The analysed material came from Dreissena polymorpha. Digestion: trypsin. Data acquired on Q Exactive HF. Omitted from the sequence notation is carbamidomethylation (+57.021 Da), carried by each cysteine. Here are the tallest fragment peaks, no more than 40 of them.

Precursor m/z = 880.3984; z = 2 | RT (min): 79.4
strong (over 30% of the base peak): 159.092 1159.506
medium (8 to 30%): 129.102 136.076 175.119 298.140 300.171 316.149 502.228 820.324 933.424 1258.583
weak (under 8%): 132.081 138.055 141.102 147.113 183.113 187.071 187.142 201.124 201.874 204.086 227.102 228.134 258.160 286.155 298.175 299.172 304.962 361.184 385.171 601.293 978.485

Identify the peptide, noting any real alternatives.
1) DSIWVPELPSCDADR (99%)

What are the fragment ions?
imm(W) 159.092; y(1) 175.119; SI-H2O internal 183.113; DA internal 187.071; SI internal 201.124; PE internal 227.102; WV-CO internal 258.160; WV internal 286.155; b(3)-H2O 298.140; LPS internal 298.175; IW internal 300.171; b(3) 316.149; y(3) 361.184; b(4) 502.228; b(5) 601.293; y(7) 820.324; y(10) 1159.506; y(11) 1258.583

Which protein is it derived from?
Metalloendopeptidase (DPMN_150155, A0A9D4FH62), residues 468 to 482.

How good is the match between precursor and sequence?
The m/z should be 880.4014 in theory, so the error is -3.4 ppm.